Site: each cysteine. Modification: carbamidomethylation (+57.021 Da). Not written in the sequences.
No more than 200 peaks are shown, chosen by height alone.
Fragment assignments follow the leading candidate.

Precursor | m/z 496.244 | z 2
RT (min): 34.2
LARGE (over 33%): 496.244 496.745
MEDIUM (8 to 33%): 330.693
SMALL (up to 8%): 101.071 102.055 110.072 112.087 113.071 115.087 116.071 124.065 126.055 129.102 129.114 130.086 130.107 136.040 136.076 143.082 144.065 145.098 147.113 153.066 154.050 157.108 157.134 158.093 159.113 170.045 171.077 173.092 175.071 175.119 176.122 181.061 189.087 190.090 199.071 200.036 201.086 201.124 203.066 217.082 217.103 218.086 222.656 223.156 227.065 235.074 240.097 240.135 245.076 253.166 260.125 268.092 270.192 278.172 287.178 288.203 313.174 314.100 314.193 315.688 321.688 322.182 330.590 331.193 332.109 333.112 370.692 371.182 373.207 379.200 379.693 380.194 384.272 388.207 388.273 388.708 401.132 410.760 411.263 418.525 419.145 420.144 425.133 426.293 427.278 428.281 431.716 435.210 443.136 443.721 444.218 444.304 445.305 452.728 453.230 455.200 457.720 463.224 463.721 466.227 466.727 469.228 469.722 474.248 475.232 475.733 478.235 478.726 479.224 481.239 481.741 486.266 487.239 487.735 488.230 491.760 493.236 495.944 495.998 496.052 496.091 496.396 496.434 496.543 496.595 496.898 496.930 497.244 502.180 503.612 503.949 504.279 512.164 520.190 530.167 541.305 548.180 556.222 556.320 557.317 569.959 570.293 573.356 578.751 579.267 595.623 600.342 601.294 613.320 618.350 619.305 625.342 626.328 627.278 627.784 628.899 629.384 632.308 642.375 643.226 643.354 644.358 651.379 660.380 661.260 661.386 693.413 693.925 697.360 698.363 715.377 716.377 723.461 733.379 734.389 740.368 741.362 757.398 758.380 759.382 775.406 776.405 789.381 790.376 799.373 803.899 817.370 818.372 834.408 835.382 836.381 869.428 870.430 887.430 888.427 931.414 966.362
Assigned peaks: prec++ = 496.244, y5++ = 330.693, y6++ = 388.207, y6-NH3 = 758.380, a2 = 189.087, y1 = 175.119, b2 = 217.082, y5++ isotope = 331.193, b7 = 817.370, prec-H2O++ = 487.239, y6++ isotope = 388.708, y5-NH3 = 643.354, y6-NH3 isotope = 759.382, immonium R-NH3 = 112.087, b3 = 332.109, y3-NH3 = 427.278, y7++ = 452.728, y6 = 775.406, y4-NH3 = 556.320, y3 = 444.304, b7 isotope = 818.372, immonium E = 102.055, y5 = 660.380, y6-NH3++ = 379.693, y2-NH3 = 314.193, y7-NH3 = 887.430, y5-NH3 isotope = 644.358, y7++ isotope = 453.230, b3-H2O = 314.100, internal-ED = 245.076, y4++ = 287.178, y5-H2O++ = 321.688, a2 isotope = 190.090, b4 = 419.145, y1 isotope = 176.122, y5-NH3++ = 322.182, y6 isotope = 776.405, b2-H2O = 199.071, b5 = 548.180, b2 isotope = 218.086, y6-H2O = 757.398, y7-H2O++ = 443.721, y7-NH3++ = 444.218, internal-SELR = 486.266, y1-H2O = 157.108, internal-DS = 203.066, b4-H2O = 401.132, y7-NH3 isotope = 888.427, internal-ED-H2O = 227.065, y1-NH3 = 158.093, y3-NH3 isotope = 428.281, y6-NH3++ isotope = 380.194, b3 isotope = 333.112, y3 isotope = 445.305, y6-H2O++ = 379.200, y5 isotope = 661.386, a5 = 520.190, immonium R = 129.114, y5-H2O = 642.375, internal-DS-CO = 175.071, internal-LR = 270.192, y4-H2O++ = 278.172, y3-H2O = 426.293
Matches:
  SEDSELRR (secure)
Modified residues: none | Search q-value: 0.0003 | Observed mass: 990.473 Da | Specificity: one end was not made by the enzyme | Order not fixed by the main ion series: L6-R7

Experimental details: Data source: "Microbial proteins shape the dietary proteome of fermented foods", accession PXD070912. Sample details: material: tempeh; extract: SDS lysate, S-Trap tryptic peptides. The digest was prepared with trypsin. These are HCD spectra acquired on Orbitrap Exploris 480.